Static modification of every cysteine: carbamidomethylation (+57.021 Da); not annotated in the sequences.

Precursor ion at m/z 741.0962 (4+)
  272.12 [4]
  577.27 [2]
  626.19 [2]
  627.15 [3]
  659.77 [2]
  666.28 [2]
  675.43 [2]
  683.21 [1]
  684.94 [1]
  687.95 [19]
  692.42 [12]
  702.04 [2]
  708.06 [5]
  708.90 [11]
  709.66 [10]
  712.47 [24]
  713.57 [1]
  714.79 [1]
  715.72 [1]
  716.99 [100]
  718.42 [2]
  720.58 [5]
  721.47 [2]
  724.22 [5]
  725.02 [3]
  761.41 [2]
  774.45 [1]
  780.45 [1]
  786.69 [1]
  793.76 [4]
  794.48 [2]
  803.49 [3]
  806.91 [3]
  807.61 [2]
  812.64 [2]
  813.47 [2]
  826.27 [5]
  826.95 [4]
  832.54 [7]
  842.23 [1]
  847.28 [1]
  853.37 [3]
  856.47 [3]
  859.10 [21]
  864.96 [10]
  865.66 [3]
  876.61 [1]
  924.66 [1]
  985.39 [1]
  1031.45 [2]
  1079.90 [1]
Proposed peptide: LRVTYVAPPRPPS(+79.97)PVHEGSEEGSS(+79.97)PR
Confidence in the match: more likely than not, 65%
Alternative assignments: LRVTYVAPPRPPS(+79.97)PVHEGS(+79.97)EEGSSPR, less likely, 20%; LRVTYVAPPRPPS(+79.97)PVHEGSEEGS(+79.97)SPR, less likely, 10%
Localization is not certain.
Fragment matches, assuming the first:
272.12 y2
712.47 y6
724.22 y13(2+)
803.49 b7
859.10 y23-H2O(3+)
708.90 b13-H3PO4(2+)
687.95 y19-H3PO4(3+) or y18(3+)
864.96 b24-H3PO4(3+) or y23(3+)
716.99 precursor-H3PO4(4+)
713.57 y6 iso1

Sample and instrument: Origin (species): Arabidopsis thaliana. Experimental condition: material: guard cell protoplasts; extract: phosphopeptide enrichment (HAMMOC titania). The protease here was trypsin. Instrument | LTQ Orbitrap. Fragment masses are of low resolution, good to about 0.5 m/z.